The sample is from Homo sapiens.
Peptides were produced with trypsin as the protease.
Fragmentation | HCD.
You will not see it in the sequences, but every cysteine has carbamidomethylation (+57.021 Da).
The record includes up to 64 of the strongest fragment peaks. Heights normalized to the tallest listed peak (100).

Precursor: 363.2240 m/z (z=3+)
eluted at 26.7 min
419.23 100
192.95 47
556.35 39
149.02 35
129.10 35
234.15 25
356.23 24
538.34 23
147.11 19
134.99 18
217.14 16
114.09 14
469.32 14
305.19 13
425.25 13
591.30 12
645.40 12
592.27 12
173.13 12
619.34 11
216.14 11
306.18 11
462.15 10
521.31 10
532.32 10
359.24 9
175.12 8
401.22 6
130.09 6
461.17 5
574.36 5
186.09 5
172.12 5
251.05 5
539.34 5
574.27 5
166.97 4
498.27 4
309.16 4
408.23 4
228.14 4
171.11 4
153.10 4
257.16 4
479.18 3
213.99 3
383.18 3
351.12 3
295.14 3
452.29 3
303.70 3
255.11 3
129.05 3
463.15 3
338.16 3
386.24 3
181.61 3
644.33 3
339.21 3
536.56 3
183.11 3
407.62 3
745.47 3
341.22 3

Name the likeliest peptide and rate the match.
KQVLSLGGASK
Confidence: firm

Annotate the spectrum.
147.11	y1
234.15	y2
305.19	y3
181.61	y4++
419.23	y5
532.32	y6
619.34	y7
257.16	b2
356.23	b3
469.32	b4
556.35	b5
129.10	y1-H2O
130.09	y1-NH3
216.14	y2-H2O
401.22	y5-H2O
339.21	b3-NH3
452.29	b4-NH3
538.34	b5-H2O
171.11	int. LG
186.09	int. GGA
228.14	int. QV
341.22	int. QVL

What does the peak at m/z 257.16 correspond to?
The m/z 257.16 peak is b2, meaning the first 2 residues (KQ), charge 1+.

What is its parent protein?
Protein Jumonji (JARID2, Q92833), residues 388 to 398.